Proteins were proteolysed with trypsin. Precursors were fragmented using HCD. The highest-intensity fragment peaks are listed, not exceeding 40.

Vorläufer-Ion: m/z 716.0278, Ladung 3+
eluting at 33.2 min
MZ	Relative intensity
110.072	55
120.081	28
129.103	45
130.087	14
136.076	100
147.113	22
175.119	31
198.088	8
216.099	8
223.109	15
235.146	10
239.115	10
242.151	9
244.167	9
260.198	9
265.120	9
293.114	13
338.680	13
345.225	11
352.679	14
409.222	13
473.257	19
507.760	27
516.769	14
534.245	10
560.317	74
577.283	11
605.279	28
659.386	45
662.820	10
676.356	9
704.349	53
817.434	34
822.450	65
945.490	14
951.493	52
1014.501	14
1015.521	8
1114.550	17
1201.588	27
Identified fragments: 175.119 (y1+ +R), 345.225 (y3+ +GL), 560.317 (y5+ +SQ), 659.386 (y6+ +V), 822.450 (y7+ +Y), 951.493 (y8+ +E), 1114.550 (y9+ +Y), 1201.588 (y10+ +S), 534.245 (b5+), 605.279 (b6+ +A), 704.349 (b7+ +V), 352.679 (b7++), 817.434 (b8+ +L), 409.222 (b8++), 945.490 (b9+ +Q), 516.769 (b10++ +S), 662.820 (b12++ +YE), 507.760 (b10-H2O++), 577.283 (a6+), 676.356 (a7+), 198.088 (internal-QS-H2O), 216.099 (internal-QS), 239.115 (internal-TH), 242.151 (internal-LQ), 265.120 (internal-YE-CO), 293.114 (internal-YE), 110.072 (immonium H), 136.076 (immonium Y)
Best match: TGTHHAVLQSYEYVSQGLR
Conf.: 99%
Not ruled out: -
Mods: none
Formula: C94H144N28O30
Mass error: +0.6 ppm
Intensity explained: 79%
Precursor neutral mass: 2145.062 Da
Termini: one end was not made by the enzyme
Residues the ladder does not order: T1-H5, S15-Q16, G17-L18